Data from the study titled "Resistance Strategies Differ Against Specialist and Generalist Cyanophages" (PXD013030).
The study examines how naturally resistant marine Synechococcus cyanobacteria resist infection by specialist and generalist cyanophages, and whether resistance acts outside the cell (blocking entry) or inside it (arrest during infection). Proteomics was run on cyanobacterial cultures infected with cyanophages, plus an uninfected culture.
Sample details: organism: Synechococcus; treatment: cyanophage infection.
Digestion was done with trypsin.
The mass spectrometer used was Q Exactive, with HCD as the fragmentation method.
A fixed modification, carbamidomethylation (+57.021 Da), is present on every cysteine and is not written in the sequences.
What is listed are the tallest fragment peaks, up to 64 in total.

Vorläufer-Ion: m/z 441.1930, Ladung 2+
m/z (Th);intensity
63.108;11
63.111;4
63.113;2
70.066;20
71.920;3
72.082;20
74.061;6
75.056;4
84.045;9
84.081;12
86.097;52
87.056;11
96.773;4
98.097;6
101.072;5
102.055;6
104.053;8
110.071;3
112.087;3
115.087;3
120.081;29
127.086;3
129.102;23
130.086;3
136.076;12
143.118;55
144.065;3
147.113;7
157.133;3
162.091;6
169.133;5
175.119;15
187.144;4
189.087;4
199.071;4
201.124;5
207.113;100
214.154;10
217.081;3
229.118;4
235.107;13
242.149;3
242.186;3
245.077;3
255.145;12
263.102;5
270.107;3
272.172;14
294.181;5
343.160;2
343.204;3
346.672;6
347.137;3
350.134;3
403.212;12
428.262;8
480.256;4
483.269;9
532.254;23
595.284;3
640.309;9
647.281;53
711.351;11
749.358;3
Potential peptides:
* SFDEMPR: confident
PTMs: none; Chemical formula: C37H56N10O13S; Theoretical neutral mass: 880.3749 Da; Mass error: -3.9 ppm; Intensity explained: 47%; Bonds covered: 5 of 6; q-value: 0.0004; Measured neutral mass: 880.371 Da; Residues whose order the peaks leave open: S1-F2
Ions assigned: y1 +R 175.12; y2 +P 272.17; y3 +M 403.21; y4 +E 532.25; y5 +D 647.28; b2 +SF 235.11; b3 +D 350.13; y2-17 255.15; a2 207.11; internal DE-28 217.08; internal DE 245.08; internal FD 263.10; immonium P 70.07; immonium E-18 84.05; immonium E 102.06; immonium M 104.05; immonium R-17 112.09; immonium F 120.08